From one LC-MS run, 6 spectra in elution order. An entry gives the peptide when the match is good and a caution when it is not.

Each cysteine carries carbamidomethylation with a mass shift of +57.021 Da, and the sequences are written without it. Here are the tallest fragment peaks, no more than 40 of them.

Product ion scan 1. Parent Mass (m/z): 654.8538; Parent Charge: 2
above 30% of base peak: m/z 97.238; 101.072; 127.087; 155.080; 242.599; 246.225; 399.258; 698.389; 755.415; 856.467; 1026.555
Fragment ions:
immonium Q: 101.07
a2: 127.09
b2: 155.08
y7: 698.39
y8: 755.42
y9: 856.47
y11: 1026.56
Interpretation: GPQGLTGPP[Oxidation]GKAGR - 0.35

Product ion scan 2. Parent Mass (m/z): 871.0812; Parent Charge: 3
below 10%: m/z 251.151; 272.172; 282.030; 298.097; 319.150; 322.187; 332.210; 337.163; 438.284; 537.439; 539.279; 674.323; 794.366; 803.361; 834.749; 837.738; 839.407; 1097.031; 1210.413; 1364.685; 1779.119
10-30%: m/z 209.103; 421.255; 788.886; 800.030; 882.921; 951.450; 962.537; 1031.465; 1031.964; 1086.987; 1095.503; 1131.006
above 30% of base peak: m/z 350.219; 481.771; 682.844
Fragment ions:
int HA: 209.10
int LH: 251.15
y2: 272.17
int CH: 298.10
int LHA: 322.19
b3-H2O: 332.21
int HAQ: 337.16
b3: 350.22
b4: 421.26
y7 2+: 481.77
y8 2+: 539.28
y11-NH3 2+: 674.32
y11 2+: 682.84
y13 2+: 788.89
y20 3+: 800.03
y14 2+: 839.41
y15 2+: 882.92
y16 2+: 951.45
y7: 962.54
y17 2+: 1031.47
y17 2+ iso1: 1031.96
y18-NH3 2+: 1086.99
y18 2+: 1095.50
y19 2+: 1131.01
y11: 1364.69
Interpretation: VLHAQCHSTPDSAEDVRKFCPR at M+1 - 0.99
Explained intensity: 87%; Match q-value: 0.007

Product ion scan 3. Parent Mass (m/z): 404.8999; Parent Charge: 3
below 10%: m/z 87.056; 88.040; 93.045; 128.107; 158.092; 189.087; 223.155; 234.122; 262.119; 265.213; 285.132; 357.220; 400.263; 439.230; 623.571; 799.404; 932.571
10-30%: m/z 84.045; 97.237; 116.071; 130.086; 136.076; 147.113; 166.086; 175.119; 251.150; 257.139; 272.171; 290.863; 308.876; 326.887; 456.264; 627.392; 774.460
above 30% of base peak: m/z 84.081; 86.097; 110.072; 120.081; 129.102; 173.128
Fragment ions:
immonium K-NH3: 84.08
immonium L/I: 86.10
immonium N: 87.06
immonium H: 110.07
immonium F: 120.08
y1-NH3: 158.09
y1: 175.12
b2: 189.09
int LH-CO: 223.16
int FN-CO: 234.12
int LH: 251.15
int HF-CO: 257.14
int FN: 262.12
y2: 272.17
int HF: 285.13
y3: 400.26
b4: 439.23
y7 2+: 456.26
y5: 627.39
y6: 774.46
Interpretation: TSLHFNLKPR - 0.99
Mass error: +0.3 ppm; Explained intensity: 63%; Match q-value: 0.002

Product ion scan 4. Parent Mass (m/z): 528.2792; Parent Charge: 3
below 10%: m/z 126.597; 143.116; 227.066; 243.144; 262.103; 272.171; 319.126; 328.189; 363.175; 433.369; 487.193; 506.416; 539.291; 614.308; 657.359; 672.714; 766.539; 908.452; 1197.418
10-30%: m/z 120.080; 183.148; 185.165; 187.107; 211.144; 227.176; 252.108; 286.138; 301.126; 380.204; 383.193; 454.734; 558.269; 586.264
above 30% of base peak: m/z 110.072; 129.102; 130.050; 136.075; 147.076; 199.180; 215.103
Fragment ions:
immonium H: 110.07
y1-NH3: 130.05
immonium Y: 136.08
y1: 147.08
int PI-CO: 183.15
int VD-CO: 187.11
a2: 199.18
int PI: 211.14
int VD: 215.10
b2: 227.18
int NK: 243.14
int HN: 252.11
y2: 262.10
int VDA: 286.14
y3: 319.13
int IVD: 328.19
int HNK: 380.20
int PIGD: 383.19
y8 2+: 454.73
int DAYH: 487.19
y6: 657.36
y8: 908.45
Interpretation: LIVDAYHNKPIGDQ - 0.90
Mass error: +0.4 ppm; Explained intensity: 73%; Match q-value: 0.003

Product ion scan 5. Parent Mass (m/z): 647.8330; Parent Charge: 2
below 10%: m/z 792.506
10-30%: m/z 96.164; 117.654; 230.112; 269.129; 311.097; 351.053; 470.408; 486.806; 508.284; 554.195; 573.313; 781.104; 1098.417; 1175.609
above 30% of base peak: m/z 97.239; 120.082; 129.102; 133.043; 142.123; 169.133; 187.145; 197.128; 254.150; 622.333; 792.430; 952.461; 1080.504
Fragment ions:
immonium C(cam): 133.04
a2: 187.15
b2-H2O: 197.13
int TGA: 230.11
b3-H2O: 254.15
y4: 508.28
y7: 792.43
y8: 952.46
Interpretation: LTGACGLNGRIY - 0.90
Mass error: +1.2 ppm; Explained intensity: 44%; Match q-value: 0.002

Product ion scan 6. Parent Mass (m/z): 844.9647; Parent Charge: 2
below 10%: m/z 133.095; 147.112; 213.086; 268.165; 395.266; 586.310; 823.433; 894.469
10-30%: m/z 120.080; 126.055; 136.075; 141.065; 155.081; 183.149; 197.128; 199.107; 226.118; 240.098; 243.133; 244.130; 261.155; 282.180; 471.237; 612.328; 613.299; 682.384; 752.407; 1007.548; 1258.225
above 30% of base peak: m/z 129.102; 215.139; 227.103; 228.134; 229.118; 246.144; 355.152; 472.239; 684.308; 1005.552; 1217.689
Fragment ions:
y2-H2O: 228.13
y2-NH3: 229.12
y2: 246.14
int PLA: 282.18
int PLAL: 395.27
y4: 472.24
b6: 613.30
y6: 682.38
b8: 823.43
b9: 894.47
b10: 1007.55
b12: 1217.69
Interpretation: KGSPDQPLALPLPEQV - 0.90
Mass error: +0.2 ppm; Explained intensity: 32%; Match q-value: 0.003

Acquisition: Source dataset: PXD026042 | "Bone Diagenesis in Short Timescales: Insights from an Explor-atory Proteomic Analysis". The sample analysed here came from Rattus rattus. Bone decalcified in 10% formic acid; the insoluble pellet was extracted with guanidine hydrochloride, buffer-exchanged, reduced, alkylated, trypsin-digested and C18-desalted; nanoLC-MS/MS on a Q Exactive Plus with a top-10 DDA method. The sample: material: limb bone; extract: acid-insoluble guanidine hydrochloride extract. Digestion of the proteins employed trypsin.